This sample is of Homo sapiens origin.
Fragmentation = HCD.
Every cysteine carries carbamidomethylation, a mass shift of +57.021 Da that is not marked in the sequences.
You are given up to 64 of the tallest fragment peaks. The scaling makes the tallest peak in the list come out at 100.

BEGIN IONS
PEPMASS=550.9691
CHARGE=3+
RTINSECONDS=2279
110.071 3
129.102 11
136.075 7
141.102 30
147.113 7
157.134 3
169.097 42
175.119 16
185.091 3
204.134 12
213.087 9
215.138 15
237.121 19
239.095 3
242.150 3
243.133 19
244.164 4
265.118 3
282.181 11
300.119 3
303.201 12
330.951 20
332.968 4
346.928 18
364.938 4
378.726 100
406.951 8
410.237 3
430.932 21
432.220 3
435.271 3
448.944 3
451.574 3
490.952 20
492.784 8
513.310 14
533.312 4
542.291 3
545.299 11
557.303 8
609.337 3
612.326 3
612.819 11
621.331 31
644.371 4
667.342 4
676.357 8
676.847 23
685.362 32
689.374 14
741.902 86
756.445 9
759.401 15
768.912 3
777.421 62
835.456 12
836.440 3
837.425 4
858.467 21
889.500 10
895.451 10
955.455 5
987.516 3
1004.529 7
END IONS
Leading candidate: PALQQELDSRPQLR
Match probability: 99%
Modified residues: none
Formula: C70H119N23O23
Matched intensity: 63%
Protein: Isochorismatase domain-containing protein 2 (ISOC2, Q96AB3)
Location: 89-102
Measured neutral mass: 1649.885 Da
Residues the ladder does not order: L7-D8, S9-R10, P11-L13
Labelled peaks:
  141.10 a2
  169.10 b2
  175.12 y1
  215.14 internal-EL-CO
  242.15 internal-LQ
  243.13 internal-EL
  282.18 b3
  378.73 y6(2+)
  410.24 b4
  492.78 y8(2+)
  513.31 y4
  557.30 y9(2+)
  612.33 y10-H2O(2+)
  612.82 y10-NH3(2+)
  621.33 y10(2+)
  667.34 b6
  676.36 y11-H2O(2+)
  676.85 y11-NH3(2+)
  685.36 y11(2+)
  741.90 y12(2+)
  756.45 y6
  768.91 y13-NH3(2+)
  777.42 y13(2+)
  895.45 b8